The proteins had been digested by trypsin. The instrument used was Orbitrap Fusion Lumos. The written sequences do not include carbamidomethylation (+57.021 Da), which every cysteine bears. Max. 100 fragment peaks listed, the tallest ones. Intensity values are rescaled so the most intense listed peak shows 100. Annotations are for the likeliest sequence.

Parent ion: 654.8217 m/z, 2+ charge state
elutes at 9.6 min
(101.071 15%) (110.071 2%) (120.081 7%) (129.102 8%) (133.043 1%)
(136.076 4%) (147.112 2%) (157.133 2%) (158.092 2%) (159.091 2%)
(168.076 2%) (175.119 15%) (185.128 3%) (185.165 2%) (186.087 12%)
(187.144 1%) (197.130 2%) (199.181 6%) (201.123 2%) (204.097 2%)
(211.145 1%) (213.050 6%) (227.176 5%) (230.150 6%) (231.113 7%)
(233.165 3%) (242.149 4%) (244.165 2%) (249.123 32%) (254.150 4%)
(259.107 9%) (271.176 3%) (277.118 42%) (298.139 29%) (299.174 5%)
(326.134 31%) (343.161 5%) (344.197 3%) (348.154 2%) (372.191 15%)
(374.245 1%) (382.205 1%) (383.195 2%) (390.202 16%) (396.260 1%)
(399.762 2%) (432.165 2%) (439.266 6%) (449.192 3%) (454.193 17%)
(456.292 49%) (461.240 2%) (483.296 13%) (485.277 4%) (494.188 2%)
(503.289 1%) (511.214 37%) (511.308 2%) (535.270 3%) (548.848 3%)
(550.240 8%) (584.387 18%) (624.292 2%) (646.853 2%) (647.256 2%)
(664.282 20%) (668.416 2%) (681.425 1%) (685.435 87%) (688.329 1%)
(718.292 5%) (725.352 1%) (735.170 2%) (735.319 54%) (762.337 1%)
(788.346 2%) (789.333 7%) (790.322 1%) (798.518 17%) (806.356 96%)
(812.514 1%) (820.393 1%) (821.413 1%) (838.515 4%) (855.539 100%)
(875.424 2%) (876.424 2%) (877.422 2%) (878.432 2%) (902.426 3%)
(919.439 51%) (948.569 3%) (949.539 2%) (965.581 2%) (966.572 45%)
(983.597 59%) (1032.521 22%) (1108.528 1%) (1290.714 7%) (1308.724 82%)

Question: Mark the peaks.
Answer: 175.119 is y(1), 449.192 is y(3), 550.240 is y(4), 664.282 is y(5), 735.319 is y(6), 806.356 is y(7), 919.439 is y(8), 1032.521 is y(9), 277.118 is b(2), 390.202 is b(3), 503.289 is b(4), 158.092 is y(1)-NH3, 432.165 is y(3)-NH3, 647.256 is y(5)-NH3, 718.292 is y(6)-NH3, 788.346 is y(7)-H2O, 789.333 is y(7)-NH3, 259.107 is b(2)-H2O, 372.191 is b(3)-H2O, 485.277 is b(4)-H2O, 249.123 is a(2), 374.245 is internal FLL, 120.081 is imm. F, 133.043 is imm. C(cam)

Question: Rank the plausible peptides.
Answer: EFLLAANTCNR
Match confidence: 0.99
Alternative assignments: n/a

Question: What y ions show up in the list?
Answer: y1, y3, y4, y5, y6, y7, y8 and y9.

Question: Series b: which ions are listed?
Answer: b2, b3 and b4.